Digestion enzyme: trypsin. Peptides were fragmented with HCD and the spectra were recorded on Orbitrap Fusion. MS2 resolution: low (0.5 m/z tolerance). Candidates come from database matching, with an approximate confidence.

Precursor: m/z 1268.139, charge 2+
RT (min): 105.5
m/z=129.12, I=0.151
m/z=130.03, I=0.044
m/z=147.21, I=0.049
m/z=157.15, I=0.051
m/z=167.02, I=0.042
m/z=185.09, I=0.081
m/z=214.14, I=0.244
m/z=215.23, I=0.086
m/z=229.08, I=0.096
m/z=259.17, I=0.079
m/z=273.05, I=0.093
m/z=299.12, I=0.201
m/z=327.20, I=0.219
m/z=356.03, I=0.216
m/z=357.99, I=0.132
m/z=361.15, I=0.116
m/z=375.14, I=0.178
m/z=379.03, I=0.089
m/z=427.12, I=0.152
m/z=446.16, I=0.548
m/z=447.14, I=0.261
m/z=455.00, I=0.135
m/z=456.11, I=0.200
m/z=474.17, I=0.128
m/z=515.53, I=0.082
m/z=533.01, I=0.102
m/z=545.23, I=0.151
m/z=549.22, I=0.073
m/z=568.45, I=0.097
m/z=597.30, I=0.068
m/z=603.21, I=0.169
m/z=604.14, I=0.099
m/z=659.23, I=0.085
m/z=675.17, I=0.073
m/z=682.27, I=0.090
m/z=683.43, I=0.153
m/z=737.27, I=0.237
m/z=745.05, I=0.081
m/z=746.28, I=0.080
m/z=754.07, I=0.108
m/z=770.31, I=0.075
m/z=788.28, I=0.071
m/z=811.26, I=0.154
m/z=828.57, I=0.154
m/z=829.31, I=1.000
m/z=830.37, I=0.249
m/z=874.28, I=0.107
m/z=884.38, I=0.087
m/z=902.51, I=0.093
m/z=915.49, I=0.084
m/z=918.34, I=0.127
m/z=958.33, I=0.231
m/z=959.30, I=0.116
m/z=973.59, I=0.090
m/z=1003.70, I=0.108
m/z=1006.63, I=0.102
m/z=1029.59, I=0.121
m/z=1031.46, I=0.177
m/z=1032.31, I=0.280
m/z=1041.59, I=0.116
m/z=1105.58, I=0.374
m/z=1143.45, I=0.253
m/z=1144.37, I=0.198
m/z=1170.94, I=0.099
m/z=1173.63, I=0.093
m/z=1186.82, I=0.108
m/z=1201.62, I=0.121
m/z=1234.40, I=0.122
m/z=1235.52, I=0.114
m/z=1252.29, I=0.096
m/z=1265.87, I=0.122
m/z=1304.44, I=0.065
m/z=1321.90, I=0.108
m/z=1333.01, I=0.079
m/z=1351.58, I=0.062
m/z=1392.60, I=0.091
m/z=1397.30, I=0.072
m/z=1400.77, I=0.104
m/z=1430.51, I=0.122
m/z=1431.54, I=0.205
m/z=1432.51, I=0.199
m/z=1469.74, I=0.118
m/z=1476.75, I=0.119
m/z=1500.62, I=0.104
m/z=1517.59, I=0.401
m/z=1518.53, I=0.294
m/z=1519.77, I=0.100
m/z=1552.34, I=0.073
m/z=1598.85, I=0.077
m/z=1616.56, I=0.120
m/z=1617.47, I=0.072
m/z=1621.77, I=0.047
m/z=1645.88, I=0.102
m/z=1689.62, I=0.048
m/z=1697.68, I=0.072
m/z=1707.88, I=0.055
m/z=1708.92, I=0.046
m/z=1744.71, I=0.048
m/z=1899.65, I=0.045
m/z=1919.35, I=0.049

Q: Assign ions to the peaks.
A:
  147.21 y1
  375.14 y3
  603.21 y5
  829.31 y7
  958.33 y8
  1143.45 y10
  1430.51 y13
  1517.59 y14
  1616.56 y15
  1031.46 y19^2+
  157.15 b2
  214.14 b3
  327.20 b4
  1105.58 b11
  1392.60 b14
  259.17 y2-17
  811.26 y7-18
  1500.62 y14-17
  1689.62 b17-17
  299.12 a4
  446.16 a5
  129.12 a2 or y1-18
  456.11 b5-18 or y4-18
  474.17 y4 or b5
  830.37 y7 iso1
  959.30 y8 iso1
  1144.37 y10 iso1
  1518.53 y14 iso1
  1617.47 y15 iso1

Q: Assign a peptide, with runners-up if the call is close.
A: GVGLFPSNFVSSSLNAEPEEVVEK, 99%

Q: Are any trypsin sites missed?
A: No missed cleavages.

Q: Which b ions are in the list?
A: b2, b3, b4, b11 and b14.

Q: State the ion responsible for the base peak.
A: m/z 829.31 corresponds to y7, i.e. the last 7 residues (PEEVVEK), charge 1+.